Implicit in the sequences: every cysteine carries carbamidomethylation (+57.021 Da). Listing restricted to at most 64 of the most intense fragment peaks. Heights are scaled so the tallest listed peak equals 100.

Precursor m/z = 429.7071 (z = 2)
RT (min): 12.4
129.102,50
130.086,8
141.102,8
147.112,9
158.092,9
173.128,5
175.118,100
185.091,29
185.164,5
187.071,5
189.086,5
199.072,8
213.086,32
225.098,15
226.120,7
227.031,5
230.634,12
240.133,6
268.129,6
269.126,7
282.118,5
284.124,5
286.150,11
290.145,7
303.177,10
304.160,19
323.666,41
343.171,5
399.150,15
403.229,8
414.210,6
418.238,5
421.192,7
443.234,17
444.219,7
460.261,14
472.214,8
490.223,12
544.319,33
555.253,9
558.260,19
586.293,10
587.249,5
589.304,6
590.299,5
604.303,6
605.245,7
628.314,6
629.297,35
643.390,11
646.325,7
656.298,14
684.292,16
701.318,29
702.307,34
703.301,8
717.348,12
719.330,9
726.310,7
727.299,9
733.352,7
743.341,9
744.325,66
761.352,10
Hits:
1. ERGDPER 40%
2. PGGGETGQR 15%
Labelled peaks (top candidate):
129.102,50 [unknown]
130.086,8 [unknown]
141.102,8 [unknown]
147.112,9 [unknown]
158.092,9 [y1-NH3]
173.128,5 [unknown]
175.118,100 [y1]
185.091,29 [unknown]
185.164,5 [unknown]
187.071,5 [unknown]
189.086,5 [unknown]
199.072,8 [unknown]
213.086,32 [unknown]
225.098,15 [unknown]
226.120,7 [unknown]
227.031,5 [unknown]
230.634,12 [unknown]
240.133,6 [unknown]
268.129,6 [unknown]
269.126,7 [b2-NH3]
282.118,5 [unknown]
284.124,5 [unknown]
286.150,11 [b2]
290.145,7 [unknown]
303.177,10 [unknown]
304.160,19 [y2]
323.666,41 [unknown]
343.171,5 [b3]
399.150,15 [unknown]
403.229,8 [unknown]
414.210,6 [unknown]
418.238,5 [unknown]
421.192,7 [precursor-NH3^2]
443.234,17 [unknown]
444.219,7 [unknown]
460.261,14 [unknown]
472.214,8 [unknown]
490.223,12 [unknown]
544.319,33 [unknown]
555.253,9 [b5]
558.260,19 [unknown]
586.293,10 [unknown]
587.249,5 [unknown]
589.304,6 [unknown]
590.299,5 [unknown]
604.303,6 [unknown]
605.245,7 [unknown]
628.314,6 [unknown]
629.297,35 [unknown]
643.390,11 [unknown]
646.325,7 [unknown]
656.298,14 [a6]
684.292,16 [b6]
701.318,29 [unknown]
702.307,34 [unknown]
703.301,8 [unknown]
717.348,12 [unknown]
719.330,9 [unknown]
726.310,7 [unknown]
727.299,9 [unknown]
733.352,7 [unknown]
743.341,9 [unknown]
744.325,66 [unknown]
761.352,10 [unknown]

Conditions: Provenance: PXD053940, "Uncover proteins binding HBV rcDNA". Material from Homo sapiens was analysed. Sample conditions: strain: HepG2-NTCP-K7; material: cell extract; time: 5 min; extract: streptavidin bead pull-down, urea elution. Proteins were digested with trypsin. Acquisition details: instrument Orbitrap Exploris 480, fragmentation HCD.